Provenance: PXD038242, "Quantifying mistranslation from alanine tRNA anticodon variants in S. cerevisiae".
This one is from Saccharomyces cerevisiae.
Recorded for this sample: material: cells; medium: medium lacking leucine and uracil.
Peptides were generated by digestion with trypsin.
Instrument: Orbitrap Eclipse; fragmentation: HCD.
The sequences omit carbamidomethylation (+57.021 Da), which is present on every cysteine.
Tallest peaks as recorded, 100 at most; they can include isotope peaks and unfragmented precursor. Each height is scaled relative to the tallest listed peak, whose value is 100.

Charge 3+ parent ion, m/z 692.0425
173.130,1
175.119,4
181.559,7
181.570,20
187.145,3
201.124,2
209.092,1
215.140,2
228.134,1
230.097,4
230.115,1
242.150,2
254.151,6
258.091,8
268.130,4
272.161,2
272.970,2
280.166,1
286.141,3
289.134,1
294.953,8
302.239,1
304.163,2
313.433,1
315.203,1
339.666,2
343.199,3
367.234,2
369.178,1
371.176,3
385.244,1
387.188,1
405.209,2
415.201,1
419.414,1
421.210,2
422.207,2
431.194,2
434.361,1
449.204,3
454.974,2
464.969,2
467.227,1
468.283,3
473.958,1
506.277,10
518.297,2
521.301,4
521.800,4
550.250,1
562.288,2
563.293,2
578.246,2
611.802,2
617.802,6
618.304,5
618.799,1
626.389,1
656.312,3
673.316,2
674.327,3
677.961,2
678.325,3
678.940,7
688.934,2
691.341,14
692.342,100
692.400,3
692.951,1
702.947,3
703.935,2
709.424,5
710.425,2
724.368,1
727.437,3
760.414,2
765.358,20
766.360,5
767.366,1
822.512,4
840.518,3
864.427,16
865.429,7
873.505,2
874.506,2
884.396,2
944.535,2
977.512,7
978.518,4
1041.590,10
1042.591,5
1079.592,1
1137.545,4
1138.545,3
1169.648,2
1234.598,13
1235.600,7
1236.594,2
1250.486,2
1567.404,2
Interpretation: LQTLK[+42.0106]TIPCIVSCLTER
Est. probability: 0.99
Monoisotopic mass: 2073.0962 Da
Precursor mass error: +4.5 ppm
Intensity explained: 33%
Cleavages seen: 14 of 16
Source protein: Cytoplasmic export protein 1 (CEX1, Q12453)
Stretches of unproven order: L1-Q2, L4-K5
Peaks accounted for: y(1) (175.119), b(2) (242.150), y(2) (304.163), a(3) (315.203), y(5) 2+ (339.666), b(3) (343.199), internal-TLK[+42.0106]-H2O (367.234), internal-IPC (371.176), internal-TLK[+42.0106] (385.244), y(3) (405.209), y(4) (518.297), y(10) 2+ (617.802), y(10) 2+ M+1 (618.304), y(10) 2+ M+2 (618.799), b(5) (626.389), y(5) (678.325), b(6)-H2O (709.424), b(6)-H2O M+1 (710.425), b(6) (727.437), y(6) (765.358), y(6) M+1 (766.360), y(6) M+2 (767.366), b(7)-H2O (822.512), b(7) (840.518), y(7) (864.427), y(7) M+1 (865.429), y(8) (977.512), y(8) M+1 (978.518), b(9)-H2O (1079.592), y(9) (1137.545), y(9) M+1 (1138.545), y(10) (1234.598), y(10) M+1 (1235.600), y(10) M+2 (1236.594)